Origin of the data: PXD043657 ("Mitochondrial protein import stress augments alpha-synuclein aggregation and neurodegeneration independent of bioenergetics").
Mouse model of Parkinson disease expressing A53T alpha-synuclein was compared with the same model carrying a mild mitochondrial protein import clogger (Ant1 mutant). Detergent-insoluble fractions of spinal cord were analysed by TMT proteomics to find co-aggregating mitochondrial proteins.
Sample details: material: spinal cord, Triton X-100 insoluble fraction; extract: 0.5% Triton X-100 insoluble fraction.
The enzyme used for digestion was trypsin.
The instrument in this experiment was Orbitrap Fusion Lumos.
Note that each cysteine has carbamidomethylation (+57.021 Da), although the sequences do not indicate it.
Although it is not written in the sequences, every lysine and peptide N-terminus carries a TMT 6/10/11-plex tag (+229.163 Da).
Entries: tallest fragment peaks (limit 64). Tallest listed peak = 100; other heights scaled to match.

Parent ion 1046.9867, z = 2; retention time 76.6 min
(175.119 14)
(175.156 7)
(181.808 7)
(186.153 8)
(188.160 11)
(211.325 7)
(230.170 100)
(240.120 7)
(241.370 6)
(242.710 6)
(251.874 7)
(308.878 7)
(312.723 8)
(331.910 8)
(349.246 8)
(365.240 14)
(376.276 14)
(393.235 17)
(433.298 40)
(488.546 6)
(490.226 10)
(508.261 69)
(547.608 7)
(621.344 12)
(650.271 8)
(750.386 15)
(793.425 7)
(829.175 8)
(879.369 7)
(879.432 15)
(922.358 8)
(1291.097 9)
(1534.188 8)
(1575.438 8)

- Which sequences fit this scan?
  YDLEECTCASSDGK
Chance of being right: 99%

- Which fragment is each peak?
  whole tag 230.17, a1+ 365.24, y1+ 376.28, b1+ 393.24, y2+ 433.30, b2+ 508.26, b3+ 621.34, b4+ 750.39, y6+ 793.43, b5+ 879.43

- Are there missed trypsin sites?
  Count: 0.

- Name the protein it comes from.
  Disintegrin and metalloproteinase domain-containing protein 10 (Adam10, O35598), residues 576 to 589.